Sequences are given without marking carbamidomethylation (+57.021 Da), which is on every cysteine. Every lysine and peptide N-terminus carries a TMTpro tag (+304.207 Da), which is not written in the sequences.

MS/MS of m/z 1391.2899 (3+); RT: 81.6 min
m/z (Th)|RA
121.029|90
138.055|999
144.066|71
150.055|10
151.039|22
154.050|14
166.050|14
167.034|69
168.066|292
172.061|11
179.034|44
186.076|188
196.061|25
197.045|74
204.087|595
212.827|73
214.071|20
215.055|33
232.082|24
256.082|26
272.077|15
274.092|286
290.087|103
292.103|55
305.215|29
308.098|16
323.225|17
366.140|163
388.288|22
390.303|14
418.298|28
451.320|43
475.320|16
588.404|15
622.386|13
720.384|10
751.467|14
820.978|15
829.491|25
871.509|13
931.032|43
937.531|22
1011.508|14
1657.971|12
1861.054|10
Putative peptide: LGIYADVGN[Glycan:HexNAc4Hex5NeuAc2NeuGc1]K picked at isotope +2 [90%]
Modifications: an N-glycan of composition HexNAc4Hex5NeuAc2NeuGc1 on N9; Formula: C158[13C]14H279N21[15N]4O91; Monoisotopic mass: 4168.8324 Da; Explained intensity: 82%; Backbone bonds with an ion: 7 of 9; Source protein: Alpha-galactosidase A (Gla, P51569); Location: 131-140; Organism: Mus musculus; Observed mass: 4170.848 Da (M+2 peak)
Explained peaks: 138.055 (HexNAc fragment oxonium); 144.066 (HexNAc fragment oxonium); 168.066 (HexNAc-2H2O oxonium); 186.076 (HexNAc-H2O oxonium); 204.087 (HexNAc oxonium); 274.092 (NeuAc-H2O oxonium); 290.087 (NeuGc-H2O oxonium); 292.103 (NeuAc oxonium); 305.215 (whole tag); 308.098 (NeuGc oxonium); 366.140 (HexHexNAc oxonium); 390.303 (a1); 418.298 (b1); 451.320 (y1); 475.320 (b2); 588.404 (b3); 622.386 (y3); 751.467 (b4); 829.491 (Y0++); 931.032 (Y1++); 937.531 (b6); 1657.971 (Y0); 1861.054 (Y1)

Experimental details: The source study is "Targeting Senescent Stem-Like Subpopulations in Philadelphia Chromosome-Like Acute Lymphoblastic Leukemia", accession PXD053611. Sample: Mus musculus. Recorded for this sample: run type: fraction series; material: leukemia cells from xenograft; health: CRLF2-rearranged Ph-like B-cell acute lymphoblastic leukemia; treatment: ruxolitinib in vivo; extract: TiO2 phosphopeptide enrichment; mixed channels: ruxolitinib 0, 3, 7, 28, 56 days in two xenograft models; fraction: 16. Digestion enzyme: trypsin. Note that the data were acquired on Q Exactive HF with HCD fragmentation.